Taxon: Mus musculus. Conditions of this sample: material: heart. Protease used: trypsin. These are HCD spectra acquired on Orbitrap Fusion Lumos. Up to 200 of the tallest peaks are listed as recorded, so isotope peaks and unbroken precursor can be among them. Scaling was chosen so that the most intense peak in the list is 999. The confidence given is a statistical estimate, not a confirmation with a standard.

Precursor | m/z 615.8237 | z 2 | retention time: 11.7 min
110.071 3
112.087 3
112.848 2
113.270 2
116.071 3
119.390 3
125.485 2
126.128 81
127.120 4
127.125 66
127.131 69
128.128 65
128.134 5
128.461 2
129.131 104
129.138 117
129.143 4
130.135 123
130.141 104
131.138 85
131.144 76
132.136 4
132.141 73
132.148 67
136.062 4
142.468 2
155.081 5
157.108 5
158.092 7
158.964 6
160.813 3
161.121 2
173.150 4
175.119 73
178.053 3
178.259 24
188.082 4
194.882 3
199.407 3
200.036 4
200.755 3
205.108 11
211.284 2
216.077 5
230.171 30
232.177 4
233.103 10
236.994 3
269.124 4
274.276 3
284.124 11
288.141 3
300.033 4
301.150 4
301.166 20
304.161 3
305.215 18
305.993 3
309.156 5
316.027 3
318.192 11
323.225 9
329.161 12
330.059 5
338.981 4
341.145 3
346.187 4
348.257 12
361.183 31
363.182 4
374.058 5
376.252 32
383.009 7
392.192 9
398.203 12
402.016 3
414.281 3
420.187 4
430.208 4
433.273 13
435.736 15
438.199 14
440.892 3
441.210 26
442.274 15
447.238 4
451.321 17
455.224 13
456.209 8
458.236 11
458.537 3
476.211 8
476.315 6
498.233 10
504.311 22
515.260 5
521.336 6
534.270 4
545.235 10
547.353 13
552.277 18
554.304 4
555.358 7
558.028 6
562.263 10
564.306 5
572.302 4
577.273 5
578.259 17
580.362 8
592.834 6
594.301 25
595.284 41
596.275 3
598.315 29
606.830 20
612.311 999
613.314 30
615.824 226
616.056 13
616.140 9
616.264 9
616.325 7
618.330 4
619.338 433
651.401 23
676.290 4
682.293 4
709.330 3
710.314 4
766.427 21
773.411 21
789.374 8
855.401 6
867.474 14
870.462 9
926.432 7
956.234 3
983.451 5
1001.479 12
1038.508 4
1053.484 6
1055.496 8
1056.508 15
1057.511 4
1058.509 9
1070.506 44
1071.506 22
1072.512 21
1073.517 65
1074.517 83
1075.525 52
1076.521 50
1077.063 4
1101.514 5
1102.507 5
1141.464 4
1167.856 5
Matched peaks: y1 (175.119), y2 (304.161), y3 (361.183), y4 (458.236), y5 (515.260), y6 (612.311), y9 (855.401), b1 (376.252), b2 (433.273), b3 (504.311), b4 (619.338), b6 (773.411), b7 (870.462), y1-H2O (157.108), y1-NH3 (158.092), y4-NH3 (441.210), y5-NH3 (498.233), y6-H2O (594.301), y6-NH3 (595.284), y7-H2O (709.330), y7-NH3 (710.314), a1 (348.257), a3 (476.315), prec 2+ (615.824), int. PG (155.081), int. ADP (284.124), int. PGPG (309.156), int. GADP (341.145), int. PGPGE (438.199), imm(R-NH3) (112.087), whole tag (305.215), tag reporter (126.128), tag reporter (127.120), tag reporter (127.125), tag reporter (127.131), tag reporter (128.128), tag reporter (128.134), tag reporter (129.131), tag reporter (129.138), tag reporter (129.143), tag reporter (130.135), tag reporter (130.141), tag reporter (131.138), tag reporter (131.144), tag reporter (132.136), tag reporter (132.141), tag reporter (132.148), y6 isotope (613.314)
Possible peptides:
1. [+304.2071]-AGADPGPGER: 99%
Molecular formula: C45[13C]7H84N14[15N]2O18
Precursor mass error: +0.3 ppm
Bonds covered: 9 of 9
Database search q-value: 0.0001
Species: Mus musculus
Order not shown by the fragments: none